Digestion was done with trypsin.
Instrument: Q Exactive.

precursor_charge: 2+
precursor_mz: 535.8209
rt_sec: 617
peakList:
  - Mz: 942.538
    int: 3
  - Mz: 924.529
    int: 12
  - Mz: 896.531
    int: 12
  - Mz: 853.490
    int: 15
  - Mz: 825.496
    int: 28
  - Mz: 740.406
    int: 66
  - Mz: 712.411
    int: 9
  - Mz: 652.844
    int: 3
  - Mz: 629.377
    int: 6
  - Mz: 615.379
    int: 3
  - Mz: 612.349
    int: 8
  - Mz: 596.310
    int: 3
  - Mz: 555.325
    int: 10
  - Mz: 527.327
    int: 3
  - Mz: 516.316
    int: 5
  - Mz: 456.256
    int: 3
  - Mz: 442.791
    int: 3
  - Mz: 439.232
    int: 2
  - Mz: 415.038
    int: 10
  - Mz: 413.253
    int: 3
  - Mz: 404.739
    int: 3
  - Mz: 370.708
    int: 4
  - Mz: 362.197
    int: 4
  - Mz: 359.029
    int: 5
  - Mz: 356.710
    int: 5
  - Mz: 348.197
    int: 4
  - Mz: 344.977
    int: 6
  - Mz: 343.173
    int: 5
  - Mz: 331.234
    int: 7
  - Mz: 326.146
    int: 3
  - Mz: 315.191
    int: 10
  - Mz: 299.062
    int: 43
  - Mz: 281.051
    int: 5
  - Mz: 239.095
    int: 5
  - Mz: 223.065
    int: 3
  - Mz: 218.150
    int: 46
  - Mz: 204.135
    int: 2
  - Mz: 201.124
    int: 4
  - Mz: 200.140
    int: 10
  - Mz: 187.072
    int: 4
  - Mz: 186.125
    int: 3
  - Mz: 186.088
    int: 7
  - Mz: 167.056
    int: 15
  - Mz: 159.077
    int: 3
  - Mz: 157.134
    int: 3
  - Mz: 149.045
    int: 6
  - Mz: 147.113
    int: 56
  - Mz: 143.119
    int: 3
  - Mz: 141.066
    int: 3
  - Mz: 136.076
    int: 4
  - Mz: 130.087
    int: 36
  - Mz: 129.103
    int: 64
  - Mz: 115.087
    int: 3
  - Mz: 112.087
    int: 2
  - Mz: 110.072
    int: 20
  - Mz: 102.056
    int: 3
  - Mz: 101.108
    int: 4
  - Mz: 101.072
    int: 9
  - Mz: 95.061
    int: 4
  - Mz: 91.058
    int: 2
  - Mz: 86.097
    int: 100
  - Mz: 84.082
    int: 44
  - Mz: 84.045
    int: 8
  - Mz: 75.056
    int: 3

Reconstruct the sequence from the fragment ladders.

The precursor at m/z 535.8209 with charge 2+ has a neutral mass of 1069.627 Da.

Reading the y ions from the C-terminus, with water plus a proton (19.018) as the start:
y1 147.113: +128.095 = K
y2 218.150: +71.037 = A
y3 331.234: +113.084 = L/I
y5 516.316: +185.082 = possibly A + N, or G + Q
y6 615.379: +99.063 = V
Intact peptide (MH+) less the final y ion: 455.26 = residues left unassigned

Series: b; read from: N-terminus; start: a proton (1.007):
b 187.072: +186.065 = possibly W, or A + D, or E + G
b 343.173: +156.101 = R
b 456.256: +113.083 = L/I
b 555.325: +99.069 = V
b 612.349: +57.024 = G
b 740.406: +128.057 = Q
b 853.490: +113.084 = L/I
b 924.529: +71.039 = A
From the final b ion to the whole peptide (MH+ minus water): 128.09 = K

Reading, N- to C-terminus: <gap 186.065>RLVGQLAK (unresolved stretches are given as masses). Any L could be I.

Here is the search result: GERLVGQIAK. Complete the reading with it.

186.065 = GE (calculated 186.064)
Peptide mass: 1069.624 Da (calculated).

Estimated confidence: 0.99
Ion assignments: 147.113 [y1], 218.150 [y2], 331.234 [y3], 516.316 [y5], 615.379 [y6], 442.791 [y8^2+], 187.072 [b2], 343.173 [b3], 456.256 [b4], 555.325 [b5], 612.349 [b6], 740.406 [b7], 370.708 [b7^2+], 853.490 [b8], 924.529 [b9], 129.103 [y1-18], 130.087 [y1-17], 200.140 [y2-18], 201.124 [y2-17], 326.146 [b3-17], 439.232 [b4-17], 362.197 [b7-17^2+], 159.077 [a2], 712.411 [a7], 825.496 [a8], 896.531 [a9], 186.088 [int(GQ)], 84.045 [Imm-E-18], 84.082 [Imm-K-17], 86.097 [Imm-L/I], 101.072 [Imm-Q], 101.108 [Imm-K], 102.056 [Imm-E], 112.087 [Imm-R-17]